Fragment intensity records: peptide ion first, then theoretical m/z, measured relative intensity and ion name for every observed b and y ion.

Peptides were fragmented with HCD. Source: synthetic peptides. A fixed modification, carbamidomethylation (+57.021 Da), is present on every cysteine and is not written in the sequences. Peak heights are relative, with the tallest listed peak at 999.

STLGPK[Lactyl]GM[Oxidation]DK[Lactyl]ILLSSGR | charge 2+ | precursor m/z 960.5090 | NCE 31
{781.416, 999} y13++ / {406.204, 954} y4 / {175.119, 920} y1 / {632.373, 837} y6 / {519.289, 609} y5 / {809.927, 516} y14++ / {1264.657, 481} y11 / {189.087, 355} b2 / {745.457, 279} y7 / {945.573, 275} y8
{232.140, 274} y2 / {319.172, 270} y3 / {473.290, 258} y8++ / {713.383, 216} b7 / {302.171, 100} b3 / {866.469, 98} y15++ / {359.193, 86} b4 / {1207.635, 62} y10 / {1618.847, 60} y14 / {1060.600, 47} y9
{975.445, 45} b9 / {1561.825, 41} y13 / {1464.773, 34} y12 / {916.993, 20} y16++ / {844.942, 16} b15++

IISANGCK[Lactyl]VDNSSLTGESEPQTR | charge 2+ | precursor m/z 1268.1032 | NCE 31
{501.278, 999} y4 / {1004.464, 640} y9 / {1520.682, 501} y14 / {1204.580, 422} y11 / {903.417, 375} y8 / {175.119, 316} y1 / {1405.655, 214} y13 / {1619.751, 213} y15 / {717.353, 174} y6 / {1291.612, 173} y12
{630.321, 169} y5 / {1117.548, 151} y10 / {227.175, 94} b2 / {1819.867, 92} y16 / {1689.811, 87} b16 / {1018.963, 82} y18++ / {404.225, 77} y3 / {314.207, 72} b3 / {385.245, 62} b4 / {1181.047, 49} b22++
{846.395, 44} y7 / {556.309, 44} b6 / {1331.626, 44} b12 / {276.167, 16} y2

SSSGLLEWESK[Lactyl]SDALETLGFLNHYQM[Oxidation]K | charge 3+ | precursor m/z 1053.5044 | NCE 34
{1153.546, 999} y9 / {1367.678, 508} y11 / {432.209, 501} b5 / {1496.720, 456} y12 / {585.270, 442} y4 / {836.372, 414} y6 / {1266.630, 394} y10 / {949.456, 354} y7 / {722.329, 329} y5 / {1096.524, 307} y8
{319.125, 306} b4 / {1243.089, 303} y20++ / {1085.528, 265} y18++ / {1609.804, 250} y13 / {294.148, 233} y2 / {674.336, 230} b7 / {860.415, 217} b8 / {1307.610, 188} y21++ / {989.457, 184} b9 / {1150.049, 183} y19++
{941.954, 170} y16++ / {1882.900, 170} y16 / {545.293, 166} b6 / {175.071, 165} b2 / {1680.841, 162} y14 / {422.207, 136} y3 / {1364.152, 131} y22++ / {1276.606, 119} b11 / {147.113, 113} y1 / {1031.994, 98} b19++
{577.277, 94} y9++ / {684.342, 78} y11++ / {1795.868, 66} y15 / {898.438, 65} y15++ / {840.924, 60} y14++ / {1042.012, 57} y17++ / {748.864, 54} y12++ / {475.232, 46} y7++